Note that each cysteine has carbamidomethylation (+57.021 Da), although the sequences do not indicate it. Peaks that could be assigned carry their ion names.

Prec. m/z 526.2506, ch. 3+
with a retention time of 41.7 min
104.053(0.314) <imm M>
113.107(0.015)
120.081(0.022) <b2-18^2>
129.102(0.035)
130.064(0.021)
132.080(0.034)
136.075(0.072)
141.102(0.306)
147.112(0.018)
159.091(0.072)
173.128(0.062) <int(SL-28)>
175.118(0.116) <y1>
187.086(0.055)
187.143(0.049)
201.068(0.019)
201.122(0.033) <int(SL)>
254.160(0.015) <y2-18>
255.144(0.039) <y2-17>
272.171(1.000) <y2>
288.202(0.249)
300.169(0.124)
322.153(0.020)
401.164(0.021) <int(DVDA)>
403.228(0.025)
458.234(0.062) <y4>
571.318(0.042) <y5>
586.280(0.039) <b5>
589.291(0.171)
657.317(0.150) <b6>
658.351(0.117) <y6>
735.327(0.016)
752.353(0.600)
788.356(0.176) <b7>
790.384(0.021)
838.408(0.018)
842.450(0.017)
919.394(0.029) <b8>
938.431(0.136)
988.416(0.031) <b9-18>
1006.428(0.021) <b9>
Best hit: KQDVDAMMSLADPR
Estimated confidence: very strong
Formula: C64H109N19O23S2
Monoisotopic mass: 1575.7385 Da
Precursor error: -5.4 ppm
Explained intensity: 52%
Cleavages seen: 8 of 13
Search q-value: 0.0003
Measured neutral mass: 1575.730 Da
Residues whose order the peaks leave open: K1-D5, A11-D12

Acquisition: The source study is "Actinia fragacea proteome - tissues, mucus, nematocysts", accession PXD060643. Origin (species): Actinia fragacea. The digestion used trypsin. Spectra were recorded on Q Exactive HF using HCD fragmentation.